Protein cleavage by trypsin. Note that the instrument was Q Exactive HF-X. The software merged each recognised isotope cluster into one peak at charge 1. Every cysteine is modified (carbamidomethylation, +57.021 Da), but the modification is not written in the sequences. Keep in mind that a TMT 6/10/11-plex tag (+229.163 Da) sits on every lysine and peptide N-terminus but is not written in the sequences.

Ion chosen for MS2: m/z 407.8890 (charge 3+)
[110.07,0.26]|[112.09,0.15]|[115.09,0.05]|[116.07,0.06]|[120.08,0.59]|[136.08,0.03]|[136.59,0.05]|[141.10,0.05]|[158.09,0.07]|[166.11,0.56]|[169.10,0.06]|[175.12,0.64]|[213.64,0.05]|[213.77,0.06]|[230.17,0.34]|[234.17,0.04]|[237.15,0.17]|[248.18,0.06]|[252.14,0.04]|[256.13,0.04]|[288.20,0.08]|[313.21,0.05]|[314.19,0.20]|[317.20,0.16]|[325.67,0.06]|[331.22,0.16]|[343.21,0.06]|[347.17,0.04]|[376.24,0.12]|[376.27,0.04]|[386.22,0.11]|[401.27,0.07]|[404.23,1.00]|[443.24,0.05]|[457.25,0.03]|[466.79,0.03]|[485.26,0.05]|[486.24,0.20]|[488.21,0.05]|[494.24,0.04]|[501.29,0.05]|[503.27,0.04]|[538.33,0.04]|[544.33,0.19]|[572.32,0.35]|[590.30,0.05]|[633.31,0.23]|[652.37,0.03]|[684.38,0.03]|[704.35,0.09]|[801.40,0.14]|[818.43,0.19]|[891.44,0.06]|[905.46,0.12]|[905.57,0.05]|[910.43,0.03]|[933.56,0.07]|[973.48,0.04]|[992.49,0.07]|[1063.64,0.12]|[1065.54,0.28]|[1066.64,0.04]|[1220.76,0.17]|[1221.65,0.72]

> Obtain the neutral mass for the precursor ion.
1220.645 Da, which is the difference m/z − 1.00728 multiplied by 3.

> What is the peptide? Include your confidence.
SSPAFGDRR, very high

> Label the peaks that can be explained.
{"112.09": "imm R-NH3", "120.08": "imm F", "141.10": "int(PA-CO)", "158.09": "y(1)-NH3", "166.11": "y(2)++", "169.10": "int(PA)", "175.12": "y(1)", "230.17": "whole tag", "252.14": "y(4)++", "256.13": "int(SPA)", "313.21": "y(2)-H2O", "314.19": "y(2)-NH3", "317.20": "b(1)", "325.67": "y(5)++", "331.22": "y(2)", "376.24": "a(2)", "386.22": "b(2)-H2O", "404.23": "b(2)", "485.26": "y(4)-H2O", "486.24": "y(4)-NH3", "488.21": "int(PAFGD)", "501.29": "b(3)", "503.27": "y(4)", "544.33": "a(4)", "572.32": "b(4)", "633.31": "y(5)-NH3", "704.35": "y(6)-NH3", "801.40": "y(7)-NH3", "818.43": "y(7)", "891.44": "b(7)", "905.46": "y(8)", "1221.65": "p"}

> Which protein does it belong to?
Delta-aminolevulinic acid dehydratase (ALAD, P13716), residues 214 to 222.